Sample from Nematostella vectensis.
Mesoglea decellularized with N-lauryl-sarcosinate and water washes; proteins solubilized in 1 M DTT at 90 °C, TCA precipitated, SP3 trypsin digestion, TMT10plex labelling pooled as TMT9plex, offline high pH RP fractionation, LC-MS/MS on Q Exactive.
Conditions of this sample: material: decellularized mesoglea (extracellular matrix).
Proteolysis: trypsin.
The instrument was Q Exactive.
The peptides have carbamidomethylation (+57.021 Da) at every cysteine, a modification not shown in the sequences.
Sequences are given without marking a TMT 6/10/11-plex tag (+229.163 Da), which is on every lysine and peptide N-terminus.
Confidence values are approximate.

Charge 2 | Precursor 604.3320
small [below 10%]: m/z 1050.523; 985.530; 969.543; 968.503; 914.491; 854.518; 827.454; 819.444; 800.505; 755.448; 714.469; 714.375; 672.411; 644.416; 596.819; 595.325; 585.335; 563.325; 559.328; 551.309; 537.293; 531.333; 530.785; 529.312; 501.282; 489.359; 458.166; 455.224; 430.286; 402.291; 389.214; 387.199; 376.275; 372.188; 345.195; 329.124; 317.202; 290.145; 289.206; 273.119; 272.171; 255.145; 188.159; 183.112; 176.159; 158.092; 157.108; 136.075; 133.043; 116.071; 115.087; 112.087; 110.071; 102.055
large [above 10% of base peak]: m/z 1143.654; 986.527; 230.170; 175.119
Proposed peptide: SLELM(ox)VDR (near certain)
PTMs: oxidation on M5
Calculated monoisotopic mass: 1206.6481 Da
Precursor error: +1.1 ppm
Share of listed intensity explained: 40%
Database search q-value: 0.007
Species: Nematostella vectensis
Residues whose order the peaks leave open: none
What each peak is:
102.06: E immonium
112.09: R-NH3 immonium
157.11: y1-H2O
158.09: y1-NH3
175.12: y1
230.17: whole tag
273.12: y2-NH3
289.21: a1
290.15: y2
317.20: b1
372.19: y3-NH3
389.21: y3
402.29: a2
430.29: b2
531.33: a3
559.33: b3
585.34: y5-CH4SO
595.33: prec-H2O(2+)
644.42: a4
672.41: b4
714.38: y6-CH4SO
755.45: b5-CH4SO
819.44: b5
854.52: b6-CH4SO
969.54: b7-CH4SO